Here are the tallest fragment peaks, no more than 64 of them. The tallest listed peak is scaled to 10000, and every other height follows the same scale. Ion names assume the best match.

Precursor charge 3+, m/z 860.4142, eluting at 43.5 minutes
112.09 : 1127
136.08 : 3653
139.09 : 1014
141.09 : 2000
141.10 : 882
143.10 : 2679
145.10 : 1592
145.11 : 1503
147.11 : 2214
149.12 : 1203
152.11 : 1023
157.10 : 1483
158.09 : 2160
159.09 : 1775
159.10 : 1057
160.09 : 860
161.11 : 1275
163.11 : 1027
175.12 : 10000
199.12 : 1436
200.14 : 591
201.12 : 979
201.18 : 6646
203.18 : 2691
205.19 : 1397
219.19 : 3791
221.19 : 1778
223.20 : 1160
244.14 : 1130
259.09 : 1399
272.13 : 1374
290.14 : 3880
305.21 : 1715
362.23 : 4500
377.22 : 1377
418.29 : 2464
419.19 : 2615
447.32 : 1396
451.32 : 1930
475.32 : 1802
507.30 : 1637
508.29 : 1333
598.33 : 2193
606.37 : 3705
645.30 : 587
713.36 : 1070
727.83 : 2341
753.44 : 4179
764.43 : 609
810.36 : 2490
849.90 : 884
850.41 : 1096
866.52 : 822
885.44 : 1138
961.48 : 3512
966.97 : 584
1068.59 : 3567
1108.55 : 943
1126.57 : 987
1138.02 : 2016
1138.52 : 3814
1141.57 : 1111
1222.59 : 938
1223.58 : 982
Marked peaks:
| m/z | ion |
|---|---|
| 175.12 | y1 +R |
| 290.14 | y2 +D |
| 419.19 | y3 +E |
| 810.36 | y6 +YVE |
| 727.83 | y11^2 |
| 362.23 | b1 +[iTRAQ8plex]-G |
| 475.32 | b2 +I |
| 764.43 | b5 +TMG |
| 885.44 | b13^2 |
| 966.97 | b14^2 +Y |
| 158.09 | y1-NH3 |
| 272.13 | y2-H2O |
| 447.32 | a2 |
| 112.09 | imm(R-NH3) |
| 136.08 | imm(Y) |
| 305.21 | whole tag |
Likeliest peptide: [iTRAQ8plex]-GITMGFVDLMREDYVEEDR [99%]
PTMs: an iTRAQ 8-plex tag on the N-terminus
Elemental formula: C104[13C]7H175N28[15N]O37S2
Monoisotopic mass: 2578.2350 Da
Precursor mass error: -5.5 ppm
Explained intensity: 33%
Backbone bonds with an ion: 9 of 18
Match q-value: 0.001
Source protein: Ribulose bisphosphate carboxylase large chain (cbbL, B0JVL8)
Residues: 336-354
Species: Microcystis aeruginosa

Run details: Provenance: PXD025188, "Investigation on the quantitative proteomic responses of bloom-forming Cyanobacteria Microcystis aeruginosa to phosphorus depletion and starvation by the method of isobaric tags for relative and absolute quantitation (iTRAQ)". Organism of origin: Microcystis aeruginosa. The proteins underwent trypsin digestion. The spectra come from Q Exactive HF, and fragmentation was by HCD.